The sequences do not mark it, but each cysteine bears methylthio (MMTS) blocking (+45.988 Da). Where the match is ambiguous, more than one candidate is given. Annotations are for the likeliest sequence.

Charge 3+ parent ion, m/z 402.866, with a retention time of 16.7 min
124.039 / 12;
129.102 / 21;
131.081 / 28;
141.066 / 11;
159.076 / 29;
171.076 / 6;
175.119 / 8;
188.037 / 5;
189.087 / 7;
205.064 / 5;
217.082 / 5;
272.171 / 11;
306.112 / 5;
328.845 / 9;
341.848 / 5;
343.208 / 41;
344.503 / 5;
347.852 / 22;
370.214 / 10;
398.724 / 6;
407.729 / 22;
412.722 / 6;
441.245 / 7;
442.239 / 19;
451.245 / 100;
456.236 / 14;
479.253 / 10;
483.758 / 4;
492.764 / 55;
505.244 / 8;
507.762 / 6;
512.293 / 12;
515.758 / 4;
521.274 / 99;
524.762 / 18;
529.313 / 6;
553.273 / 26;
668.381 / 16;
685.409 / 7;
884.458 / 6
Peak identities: 175.119 is y1 +R; 272.171 is y2 +P; 685.409 is y6; 343.208 is y6^2; 407.729 is y7^2 +E; 451.245 is y8^2 +S; 524.762 is y9^2 +M[+15.9949]; 553.273 is y10^2 +G; 159.076 is b2 +TG; 306.112 is b3 +M[+15.9949]; 512.293 is y4-17; 668.381 is y6-17; 398.724 is y7-18^2; 884.458 is y8-17; 442.239 is y8-18^2; 492.764 is y9-64^2; 515.758 is y9-18^2; 521.274 is y10-64^2; 141.066 is b2-18; 131.081 is a2; 189.087 is internal SE-28; 205.064 is internal GM[+15.9949]; 217.082 is internal SE
Rank 1: TGM[+15.9949]SEGVTRPR, probability 0.99
Monoisotopic mass: 1205.5823 Da
Intensity explained: 78%
Cleavages seen: 7 of 10
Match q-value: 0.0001
Order not fixed by the main ion series: G6-R9

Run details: Organism of origin: Marchantia polymorpha. Proteins were digested with trypsin. Which instrument and fragmentation? Orbitrap Exploris 480 and HCD.